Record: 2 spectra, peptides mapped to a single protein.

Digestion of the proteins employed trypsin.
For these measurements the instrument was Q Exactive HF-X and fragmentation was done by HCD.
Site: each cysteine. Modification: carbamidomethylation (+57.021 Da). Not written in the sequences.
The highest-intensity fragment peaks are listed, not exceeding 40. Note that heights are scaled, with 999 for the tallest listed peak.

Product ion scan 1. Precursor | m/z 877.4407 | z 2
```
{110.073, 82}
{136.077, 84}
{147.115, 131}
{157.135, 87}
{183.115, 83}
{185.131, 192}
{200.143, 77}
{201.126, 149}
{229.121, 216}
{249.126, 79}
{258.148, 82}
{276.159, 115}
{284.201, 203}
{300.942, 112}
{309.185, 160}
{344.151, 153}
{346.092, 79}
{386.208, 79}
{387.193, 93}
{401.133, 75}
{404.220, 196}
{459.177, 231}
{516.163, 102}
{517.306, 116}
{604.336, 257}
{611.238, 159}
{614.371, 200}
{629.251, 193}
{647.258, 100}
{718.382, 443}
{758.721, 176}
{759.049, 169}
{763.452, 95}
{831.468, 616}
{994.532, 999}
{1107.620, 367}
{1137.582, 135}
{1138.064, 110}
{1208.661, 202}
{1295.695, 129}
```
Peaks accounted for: y8 (994.532), y7 (831.468), y6 (718.382), y9 (1107.620), y5 (604.336), b4 (459.177), b2 (229.121), y10 (1208.661), y3 (404.220), b6-H2O (629.251), b3 (344.151), a2 (201.126), y1 (147.115), y11 (1295.695), y4 (517.306), y2 (276.159), b6 (647.258), y3-NH3 (387.193), Y immonium (136.077), y2-H2O (258.148), y3-H2O (386.208), internal DDD (346.092)
Best match: LDDDSTLYLNSLQEK
Probability correct: 0.99

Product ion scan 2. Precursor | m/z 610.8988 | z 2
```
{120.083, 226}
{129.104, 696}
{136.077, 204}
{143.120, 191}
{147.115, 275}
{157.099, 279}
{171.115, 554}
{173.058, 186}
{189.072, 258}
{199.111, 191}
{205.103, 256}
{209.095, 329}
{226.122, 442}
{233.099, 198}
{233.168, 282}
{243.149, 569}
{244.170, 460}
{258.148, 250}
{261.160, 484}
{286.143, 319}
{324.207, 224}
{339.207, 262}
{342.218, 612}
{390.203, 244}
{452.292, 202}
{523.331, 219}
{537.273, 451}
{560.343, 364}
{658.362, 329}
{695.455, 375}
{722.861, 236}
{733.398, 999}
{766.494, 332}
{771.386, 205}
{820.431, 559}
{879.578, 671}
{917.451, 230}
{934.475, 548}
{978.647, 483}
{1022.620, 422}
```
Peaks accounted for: y1-H2O (129.104), y8 (879.578), b3 (342.218), b2 (243.149), y9 (978.647), y2 (244.170), b2-NH3 (226.122), y6 (695.455), y7 (766.494), y1 (147.115), internal PLQ (339.207), b3-H2O (324.207), internal PLQI (452.292)
Best match: NKVIAPLQIPK
Probability correct: 0.99
Probable co-eluting peptide: DGLNSPVFEGGK/2 at m/z 610.31, with b2 (173.058), y3 (261.160), b3 (286.143), y4 (390.203), y5 (537.273), y7 (733.398), y8 (820.431), y9 (934.475)

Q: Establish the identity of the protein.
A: Acetolactate synthase AlsS (alsS, A0AAW9KDF4, Carnobacterium maltaromaticum).

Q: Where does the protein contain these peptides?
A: NKVIAPLQIPK (173-183), LDDDSTLYLNSLQEK (336-350).

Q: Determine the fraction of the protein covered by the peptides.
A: Coverage 5% (26/554 residues).